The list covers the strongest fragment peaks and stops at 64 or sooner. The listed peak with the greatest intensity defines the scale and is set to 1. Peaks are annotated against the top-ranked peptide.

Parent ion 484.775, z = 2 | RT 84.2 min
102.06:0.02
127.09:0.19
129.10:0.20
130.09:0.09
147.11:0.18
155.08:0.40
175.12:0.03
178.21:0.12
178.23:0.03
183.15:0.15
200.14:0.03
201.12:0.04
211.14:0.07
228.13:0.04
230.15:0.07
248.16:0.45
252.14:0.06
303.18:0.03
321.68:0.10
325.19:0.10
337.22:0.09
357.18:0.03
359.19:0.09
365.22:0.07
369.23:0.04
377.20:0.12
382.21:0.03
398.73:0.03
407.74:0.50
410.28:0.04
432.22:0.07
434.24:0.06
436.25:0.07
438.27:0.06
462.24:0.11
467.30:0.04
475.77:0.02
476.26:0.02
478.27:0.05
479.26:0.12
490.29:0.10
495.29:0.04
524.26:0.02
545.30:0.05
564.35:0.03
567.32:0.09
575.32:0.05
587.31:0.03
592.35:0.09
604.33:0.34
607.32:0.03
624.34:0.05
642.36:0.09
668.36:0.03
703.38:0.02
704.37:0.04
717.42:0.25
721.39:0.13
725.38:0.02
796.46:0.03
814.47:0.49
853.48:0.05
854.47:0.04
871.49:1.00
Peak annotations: 147.11: y1 +K, 248.16: y2 +T, 377.20: y3 +E, 490.29: y4 +I, 604.33: y5 +N, 717.42: y6 +L, 814.47: y7 +P, 407.74: y7(2+), 871.49: y8 +G, 436.25: y8(2+), 155.08: b2 +PG, 252.14: b3 +P, 365.22: b4 +L, 479.26: b5 +N, 592.35: b6 +I, 721.39: b7 +E, 129.10: y1-H2O, 130.09: y1-NH3, 230.15: y2-H2O, 359.19: y3-H2O, 587.31: y5-NH3, 796.46: y7-H2O, 398.73: y7-H2O(2+), 853.48: y8-H2O, 462.24: b5-NH3, 575.32: b6-NH3, 703.38: b7-H2O, 704.37: b7-NH3, 127.09: a2, 337.22: a4, 564.35: a6, 475.77: precursor-H2O(2+), 476.26: precursor-NH3(2+), 183.15: internal PL-CO, 200.14: internal LN-CO, 211.14: internal PL, 228.13: internal LN, 325.19: internal PLN, 357.18: internal NIE, 382.21: internal GPLN, 438.27: internal PLNI, 567.32: internal PLNIE, 668.36: internal PLNIET, 102.06: imm(E)
Proposed peptides:
1. PGPLNIETK: 99%
Molecular formula: C43H73N11O14; Share of listed intensity explained: 86%; Cleavages seen: 8 of 8; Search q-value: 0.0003; Measured neutral mass: 967.535 Da; Termini: one end was not made by the enzyme; Stretches of unproven order: none

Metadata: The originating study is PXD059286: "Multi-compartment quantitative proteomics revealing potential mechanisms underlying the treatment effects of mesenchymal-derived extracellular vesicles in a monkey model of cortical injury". The biological source of the sample is Macaca mulatta. Aged female rhesus monkeys received a cortical injury to the hand area of primary motor cortex and were given intravenous vehicle (PBS) or mesenchymal stromal cell-derived extracellular vesicles; brain tissue, CSF and plasma proteomes were profiled over time. These runs are depleted plasma collected 14 days after injury, before the second infusion, from six monkeys. The sample: material: depleted plasma; health: cortical injury of primary motor cortex; time: 14 days after injury (before second infusion). Enzyme used for proteolysis: trypsin. Fragment spectra were generated by HCD and measured on Orbitrap Fusion Lumos.